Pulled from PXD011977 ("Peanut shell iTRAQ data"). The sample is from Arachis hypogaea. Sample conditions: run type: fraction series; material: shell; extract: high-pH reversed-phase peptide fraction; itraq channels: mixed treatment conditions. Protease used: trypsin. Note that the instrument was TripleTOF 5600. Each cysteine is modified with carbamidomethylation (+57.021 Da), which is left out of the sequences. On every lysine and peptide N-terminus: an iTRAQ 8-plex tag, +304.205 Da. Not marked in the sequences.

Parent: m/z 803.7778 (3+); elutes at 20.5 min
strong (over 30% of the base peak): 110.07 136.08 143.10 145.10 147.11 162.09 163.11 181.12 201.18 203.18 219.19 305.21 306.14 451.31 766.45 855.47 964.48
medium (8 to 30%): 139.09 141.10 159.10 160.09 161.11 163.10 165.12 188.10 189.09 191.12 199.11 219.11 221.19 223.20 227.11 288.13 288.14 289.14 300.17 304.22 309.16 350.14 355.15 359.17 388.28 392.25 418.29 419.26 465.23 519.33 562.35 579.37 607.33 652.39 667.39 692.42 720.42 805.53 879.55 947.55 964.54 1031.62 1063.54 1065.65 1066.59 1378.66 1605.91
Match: STNLEDVSNNPELLQK (confidence 99%)
PTMs: only the fixed ones | Formula: C89[13C]14H173N27[15N]2O36 | Precursor mass error: +4.4 ppm | Matched intensity: 20% | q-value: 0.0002
Assignments: 305.21 (cleaved tag); 392.25 (b1+); 451.31 (y1+); 562.35 (y2-NH3+); 579.37 (y2+); 607.33 (b3+); 692.42 (a4+); 720.42 (b4+); 805.53 (y4+); 964.48 (b6+); 1031.62 (y6+); 1063.54 (b7+); 1378.66 (b10+)